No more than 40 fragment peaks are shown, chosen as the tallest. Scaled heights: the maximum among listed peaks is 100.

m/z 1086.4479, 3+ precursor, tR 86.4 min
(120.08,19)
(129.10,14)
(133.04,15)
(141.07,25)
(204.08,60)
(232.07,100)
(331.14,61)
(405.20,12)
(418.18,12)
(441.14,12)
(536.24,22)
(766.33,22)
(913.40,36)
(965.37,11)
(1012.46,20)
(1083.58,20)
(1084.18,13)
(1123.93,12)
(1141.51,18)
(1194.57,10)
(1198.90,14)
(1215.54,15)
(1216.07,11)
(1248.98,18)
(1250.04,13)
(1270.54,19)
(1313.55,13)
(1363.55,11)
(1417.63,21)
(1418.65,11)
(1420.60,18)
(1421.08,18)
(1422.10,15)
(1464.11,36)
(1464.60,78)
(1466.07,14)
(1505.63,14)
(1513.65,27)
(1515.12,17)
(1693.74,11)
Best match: C[+57.0215]AVSDVEMQEHYDEFFEEVFTEMEEK
Probability correct: 99%
PTMs: carbamidomethylation on C1; Monoisotopic mass: 3256.3199 Da; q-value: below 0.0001; Measured neutral mass: 3256.322 Da; Order not shown by the fragments: C1-A2, D5-V6, E7-D13, E14-F15, T21-E22, E24-K26
Fragment ions: 232.07 [b2], 1464.60 [y23++ iso1], 331.14 [b3], 204.08 [a2], 913.40 [y7], 1464.11 [y23++], 1513.65 [y24++], 536.24 [y4], 766.33 [y6], 1417.63 [y11], 1012.46 [y8], 120.08 [immonium F], 1270.54 [y10], 1141.51 [y9], 1420.60 [y22++], 133.04 [a1], 129.10 [y1-H2O], 1313.55 [y20++], 418.18 [b4], 405.20 [y3], 1693.74 [y13]

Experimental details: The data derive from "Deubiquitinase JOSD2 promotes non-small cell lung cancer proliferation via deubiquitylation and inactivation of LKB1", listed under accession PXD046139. This sample is of Homo sapiens origin. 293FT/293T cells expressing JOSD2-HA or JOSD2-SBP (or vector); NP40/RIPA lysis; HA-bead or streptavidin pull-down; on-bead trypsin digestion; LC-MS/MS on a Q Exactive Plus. Sample conditions: material: cell lysate affinity pull-down. Peptides were generated by digestion with trypsin. These are HCD spectra acquired on Q Exactive Plus.